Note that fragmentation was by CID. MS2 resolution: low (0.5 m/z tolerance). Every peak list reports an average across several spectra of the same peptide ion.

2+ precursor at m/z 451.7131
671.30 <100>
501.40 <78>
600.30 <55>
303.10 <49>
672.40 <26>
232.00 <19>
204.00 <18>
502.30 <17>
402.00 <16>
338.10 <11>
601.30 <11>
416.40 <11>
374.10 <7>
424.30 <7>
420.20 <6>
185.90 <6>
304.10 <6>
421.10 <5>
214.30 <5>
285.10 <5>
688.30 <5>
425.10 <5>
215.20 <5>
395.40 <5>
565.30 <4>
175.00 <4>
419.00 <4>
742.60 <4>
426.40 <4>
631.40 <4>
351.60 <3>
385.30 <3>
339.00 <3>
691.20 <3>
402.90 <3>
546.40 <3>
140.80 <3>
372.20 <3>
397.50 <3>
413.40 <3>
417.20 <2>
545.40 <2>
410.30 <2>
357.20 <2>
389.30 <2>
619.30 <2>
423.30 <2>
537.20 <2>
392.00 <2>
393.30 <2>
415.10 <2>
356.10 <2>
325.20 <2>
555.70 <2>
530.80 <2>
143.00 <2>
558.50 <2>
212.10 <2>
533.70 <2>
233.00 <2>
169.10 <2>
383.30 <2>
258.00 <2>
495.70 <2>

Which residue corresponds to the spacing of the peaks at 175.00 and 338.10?
Delta = 163.10; match: tyrosine (Y) (residue mass 163.06).

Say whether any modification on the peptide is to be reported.
Yes, the following: carbamidomethylation on C1.

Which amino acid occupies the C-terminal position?
Arginine [R].

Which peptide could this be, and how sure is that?
1) C[Carbamidomethyl]AAVYYR	confident, 99%

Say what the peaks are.
y5 (671.30), y3 (501.40), y4 (600.30), b3 (303.10), y5 13C (672.40), b2 (232.00), a2 (204.00), y3 13C (502.30), y2 (338.10), y4 13C (601.30), b3-H2O (285.10), b5 (565.30), y1 (175.00)

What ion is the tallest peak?
m/z 671.30 is y5: the last 5 residues (AVYYR), charge 1+.

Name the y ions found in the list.
y1, y2, y3, y4 and y5.

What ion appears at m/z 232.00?
The ion at m/z 232.00 is b2, corresponding to the first 2 residues (CA), charge 1+.